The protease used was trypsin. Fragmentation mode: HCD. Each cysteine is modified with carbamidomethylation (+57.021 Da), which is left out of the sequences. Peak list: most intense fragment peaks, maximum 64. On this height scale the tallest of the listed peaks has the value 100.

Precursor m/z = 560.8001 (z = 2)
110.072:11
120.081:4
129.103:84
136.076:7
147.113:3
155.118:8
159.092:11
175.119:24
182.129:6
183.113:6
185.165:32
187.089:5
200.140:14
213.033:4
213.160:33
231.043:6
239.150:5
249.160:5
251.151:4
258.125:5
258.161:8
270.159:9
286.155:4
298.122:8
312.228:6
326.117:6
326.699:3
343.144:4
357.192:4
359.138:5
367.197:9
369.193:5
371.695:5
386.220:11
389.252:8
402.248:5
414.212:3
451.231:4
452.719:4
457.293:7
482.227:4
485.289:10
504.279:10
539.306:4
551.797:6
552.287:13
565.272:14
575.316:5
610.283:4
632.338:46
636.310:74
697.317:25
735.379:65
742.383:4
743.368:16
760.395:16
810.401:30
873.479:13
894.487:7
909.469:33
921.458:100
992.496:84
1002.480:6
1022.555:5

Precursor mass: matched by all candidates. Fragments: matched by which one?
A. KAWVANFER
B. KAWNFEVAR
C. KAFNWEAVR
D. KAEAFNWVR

A, which is KAWVANFER.

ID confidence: confident
Assignments:
* 921.458 = y7
* 992.496 = y8
* 636.310 = y5
* 735.379 = y6
* 175.119 = y1
* 565.272 = y4
* 200.140 = b2
* 552.287 = precursor-NH3^2
* 386.220 = b3
* 159.092 = imm(W)
* 485.289 = b4
* 258.161 = WV-CO internal
* 457.293 = a4
* 183.113 = b2-NH3
* 182.129 = b2-H2O
* 551.797 = precursor-H2O^2
* 258.125 = AW internal
* 369.193 = b3-NH3
* 120.081 = imm(F)
* 452.719 = y7-NH3^2
* 286.155 = WV internal
* 357.192 = AWV internal
* 451.231 = y3